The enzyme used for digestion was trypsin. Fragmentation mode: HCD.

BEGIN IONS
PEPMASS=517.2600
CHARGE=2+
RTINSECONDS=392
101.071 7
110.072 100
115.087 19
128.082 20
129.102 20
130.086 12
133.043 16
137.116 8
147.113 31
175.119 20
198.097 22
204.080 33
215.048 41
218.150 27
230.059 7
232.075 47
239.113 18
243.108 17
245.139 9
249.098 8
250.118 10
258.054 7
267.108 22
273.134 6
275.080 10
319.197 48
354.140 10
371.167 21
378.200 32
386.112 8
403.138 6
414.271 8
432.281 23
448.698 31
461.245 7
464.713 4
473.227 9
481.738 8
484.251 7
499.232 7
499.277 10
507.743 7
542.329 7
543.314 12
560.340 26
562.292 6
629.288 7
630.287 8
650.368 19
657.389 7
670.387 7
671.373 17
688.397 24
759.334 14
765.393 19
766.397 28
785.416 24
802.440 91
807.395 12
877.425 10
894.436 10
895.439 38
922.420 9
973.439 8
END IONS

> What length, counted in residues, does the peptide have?
Peptide length = 9 residues.

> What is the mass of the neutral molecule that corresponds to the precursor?
1032.505 Da, calculated as (m/z − 1.00728) × 2.

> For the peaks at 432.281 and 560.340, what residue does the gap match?
The separation is 128.059, consistent with glutamine (Q) at residue mass 128.059.

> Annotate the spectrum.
{"101.071": "immonium Q", "129.102": "y1-H2O", "130.086": "y1-NH3", "133.043": "immonium C(cam)", "147.113": "y1", "204.080": "a2", "218.150": "y2", "232.075": "b2", "319.197": "y3", "371.167": "internal-NQQ", "403.138": "internal-C(cam)NQ", "414.271": "y4-H2O", "432.281": "y4", "473.227": "y8-NH3++", "481.738": "y8++", "484.251": "internal-NQQL", "542.329": "y5-H2O", "543.314": "y5-NH3", "560.340": "y5", "670.387": "y6-H2O", "671.373": "y6-NH3", "688.397": "y6", "785.416": "y7-NH3", "802.440": "y7"}

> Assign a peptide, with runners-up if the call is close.
AC(cam)NQQLTAK (confidence 0.99)

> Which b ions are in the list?
b2.

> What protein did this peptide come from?
Separin (ESPL1, Q14674), residues 56 to 64.